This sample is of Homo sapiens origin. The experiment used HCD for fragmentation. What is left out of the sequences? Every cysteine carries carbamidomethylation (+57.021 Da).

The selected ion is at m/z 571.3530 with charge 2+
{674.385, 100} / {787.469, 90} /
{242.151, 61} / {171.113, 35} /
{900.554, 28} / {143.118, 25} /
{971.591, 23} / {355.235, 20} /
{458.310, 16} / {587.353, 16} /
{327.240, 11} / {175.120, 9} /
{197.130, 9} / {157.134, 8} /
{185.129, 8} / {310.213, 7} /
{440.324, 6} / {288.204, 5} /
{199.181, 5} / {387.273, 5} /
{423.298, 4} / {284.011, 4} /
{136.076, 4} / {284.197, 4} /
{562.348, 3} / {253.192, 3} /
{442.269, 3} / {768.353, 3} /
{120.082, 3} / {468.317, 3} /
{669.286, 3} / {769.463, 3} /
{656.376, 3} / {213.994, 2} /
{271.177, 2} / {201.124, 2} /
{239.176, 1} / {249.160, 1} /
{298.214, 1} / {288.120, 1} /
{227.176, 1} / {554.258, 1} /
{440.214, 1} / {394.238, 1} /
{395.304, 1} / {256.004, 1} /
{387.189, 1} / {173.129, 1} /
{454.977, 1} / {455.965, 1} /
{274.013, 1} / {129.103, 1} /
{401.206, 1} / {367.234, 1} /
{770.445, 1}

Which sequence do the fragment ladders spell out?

The precursor at m/z 571.3530 with charge 2+ has a neutral mass of 1140.691 Da.

y ladder, read from the C-terminal end, beginning with water plus a proton (19.018):
y1 175.120: +156.102 = R
y2 288.204: +113.084 = L/I
y3 387.273: +99.069 = V
y4 458.310: +71.037 = A
y5 587.353: +129.043 = E
y6 674.385: +87.032 = S
y7 787.469: +113.084 = L/I
y8 900.554: +113.085 = L/I
y9 971.591: +71.037 = A
Between the last y ion and the whole peptide (MH+): 170.11 = a gap that could be A + V, or G + L/I

b ladder (N-terminus first), start = proton (1.007):
b2 171.113: +170.106 = a gap that could be A + V, or G + L/I
b3 242.151: +71.038 = A
b4 355.235: +113.084 = L/I
b5 468.317: +113.082 = L/I

Partial sequence: [gap 170.106]ALLSEAVLR. Read L as L or I.

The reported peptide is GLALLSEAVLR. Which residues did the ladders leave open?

GL accounts for the 170.106 gap (calc. 170.106).
Total: 1140.687 Da calculated, 1140.691 Da from the precursor.

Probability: 99%
What each peak is: 175.120 y1, 288.204 y2, 387.273 y3, 458.310 y4, 587.353 y5, 674.385 y6, 787.469 y7, 394.238 y7++, 900.554 y8, 971.591 y9, 171.113 b2, 242.151 b3, 355.235 b4, 468.317 b5, 271.177 y2-NH3, 656.376 y6-H2O, 769.463 y7-H2O, 770.445 y7-NH3, 442.269 y8-NH3++, 143.118 a2, 327.240 a4, 440.324 a5, 562.348 precursor-H2O++, 157.134 int. LA-CO, 173.129 int. LS-CO, 185.129 int. LA, 199.181 int. LL-CO, 201.124 int. LS, 227.176 int. LL, 284.197 int. AVL, 288.120 int. SEA, 298.214 int. LAL, 387.189 int. SEAV, 401.206 int. LSEA